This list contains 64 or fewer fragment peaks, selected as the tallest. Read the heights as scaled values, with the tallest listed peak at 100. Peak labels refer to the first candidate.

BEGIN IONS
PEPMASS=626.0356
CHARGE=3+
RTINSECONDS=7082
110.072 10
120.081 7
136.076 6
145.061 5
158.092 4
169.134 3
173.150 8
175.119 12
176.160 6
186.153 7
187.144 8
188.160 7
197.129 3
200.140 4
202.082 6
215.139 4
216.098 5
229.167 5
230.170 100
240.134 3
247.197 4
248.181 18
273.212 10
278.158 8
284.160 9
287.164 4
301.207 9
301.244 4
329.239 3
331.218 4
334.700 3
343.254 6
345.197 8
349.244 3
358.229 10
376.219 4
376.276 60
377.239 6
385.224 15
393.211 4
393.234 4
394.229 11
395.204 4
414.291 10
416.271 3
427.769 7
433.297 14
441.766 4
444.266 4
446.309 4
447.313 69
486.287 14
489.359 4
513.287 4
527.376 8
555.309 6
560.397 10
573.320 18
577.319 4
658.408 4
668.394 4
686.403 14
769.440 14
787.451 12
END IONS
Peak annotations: 376.276 y1; 447.313 y2; 560.397 y3; 358.229 b1; 486.287 b2; 573.320 b3; 686.403 b4; 787.451 b5; 555.309 b3-H2O; 668.394 b4-H2O; 769.440 b5-H2O; 658.408 a4; 216.098 int. SGA; 230.170 tag ion
Peptide matches:
1) [TMT6plex]-QQSITISGASNLAK[TMT6plex] - almost certain
Mods: a TMT 6/10/11-plex tag on the N-terminus and a TMT 6/10/11-plex tag on K14
Formula: C75[13C]8H144N20[15N]2O26
Calculated mass: 1875.0831 Da
Error: +1.0 ppm
Share of listed intensity explained: 52%
Taxon: Emiliania huxleyi
Precursor neutral mass: 1875.085 Da
Order not shown by the fragments: I6-N11

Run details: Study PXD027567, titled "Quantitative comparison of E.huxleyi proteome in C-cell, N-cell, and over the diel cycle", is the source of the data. Derived from Emiliania huxleyi. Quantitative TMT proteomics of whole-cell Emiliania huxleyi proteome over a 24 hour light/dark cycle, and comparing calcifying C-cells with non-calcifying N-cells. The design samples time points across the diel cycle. Protein cleavage by trypsin. Instrument: Q Exactive HF (fragmentation by HCD).